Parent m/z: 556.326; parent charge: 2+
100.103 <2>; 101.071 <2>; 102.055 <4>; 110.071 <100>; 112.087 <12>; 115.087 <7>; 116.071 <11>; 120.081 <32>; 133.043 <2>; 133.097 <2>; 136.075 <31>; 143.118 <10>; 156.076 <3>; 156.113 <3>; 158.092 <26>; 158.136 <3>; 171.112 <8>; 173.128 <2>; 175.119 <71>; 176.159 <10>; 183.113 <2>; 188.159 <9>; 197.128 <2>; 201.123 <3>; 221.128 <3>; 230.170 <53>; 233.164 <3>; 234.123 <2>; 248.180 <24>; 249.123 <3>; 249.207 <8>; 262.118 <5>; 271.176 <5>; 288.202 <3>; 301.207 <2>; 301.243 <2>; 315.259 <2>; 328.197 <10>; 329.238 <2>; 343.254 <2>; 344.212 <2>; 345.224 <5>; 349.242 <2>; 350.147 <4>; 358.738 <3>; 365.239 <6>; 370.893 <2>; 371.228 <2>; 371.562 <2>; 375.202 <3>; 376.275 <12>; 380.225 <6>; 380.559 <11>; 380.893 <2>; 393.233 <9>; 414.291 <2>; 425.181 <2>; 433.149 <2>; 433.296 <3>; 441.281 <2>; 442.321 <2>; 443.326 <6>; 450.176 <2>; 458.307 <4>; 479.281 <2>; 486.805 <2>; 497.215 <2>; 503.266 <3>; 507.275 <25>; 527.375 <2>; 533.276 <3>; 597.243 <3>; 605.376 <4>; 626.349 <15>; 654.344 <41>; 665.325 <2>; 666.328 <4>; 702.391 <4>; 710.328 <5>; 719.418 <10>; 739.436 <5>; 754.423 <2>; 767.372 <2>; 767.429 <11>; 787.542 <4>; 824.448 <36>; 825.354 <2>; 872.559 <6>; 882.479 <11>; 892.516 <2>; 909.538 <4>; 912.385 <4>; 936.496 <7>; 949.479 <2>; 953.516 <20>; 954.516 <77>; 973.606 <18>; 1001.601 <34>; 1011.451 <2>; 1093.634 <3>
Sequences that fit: {"(+229.16)-YNFIGLR": "almost certain"}
Chemical formula: C50[13C]4H83N12[15N]O12
Calculated mass: 1110.6389 Da
Explained intensity: 44%
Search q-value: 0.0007
Protein: HSac2 domain-containing protein (NEMVEDRAFT_v1g127574, A7SQI5)
Protein positions: 60-66
Protein's organism: Nematostella vectensis
Neutral mass: 1110.637 Da
Explained peaks: [(175.119, "y(1)"), (230.170, "intact tag"), (654.344, "b(3)"), (824.448, "b(5)"), (120.081, "imm(F)"), (136.075, "imm(Y)"), (158.092, "y(1)-NH3"), (507.275, "b(2)"), (626.349, "a(3)"), (112.087, "imm(R-NH3)"), (767.429, "b(4)"), (719.418, "y(6)"), (328.197, "y(3)-NH3"), (393.233, "b(1)"), (365.239, "a(1)"), (271.176, "y(2)-NH3"), (739.436, "a(4)"), (345.224, "y(3)"), (702.391, "y(6)-NH3"), (458.307, "y(4)"), (605.376, "y(5)"), (288.202, "y(2)"), (375.202, "internal NFI"), (441.281, "y(4)-NH3"), (479.281, "a(2)")]

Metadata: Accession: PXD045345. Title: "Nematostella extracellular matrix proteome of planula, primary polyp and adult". Taxon: Nematostella vectensis. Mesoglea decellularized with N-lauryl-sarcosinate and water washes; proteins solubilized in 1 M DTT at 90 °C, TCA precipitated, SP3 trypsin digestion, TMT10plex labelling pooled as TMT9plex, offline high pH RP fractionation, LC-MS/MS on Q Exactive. Experimental condition: material: decellularized mesoglea (extracellular matrix). Proteins were digested with trypsin. The instrument in this experiment was Q Exactive.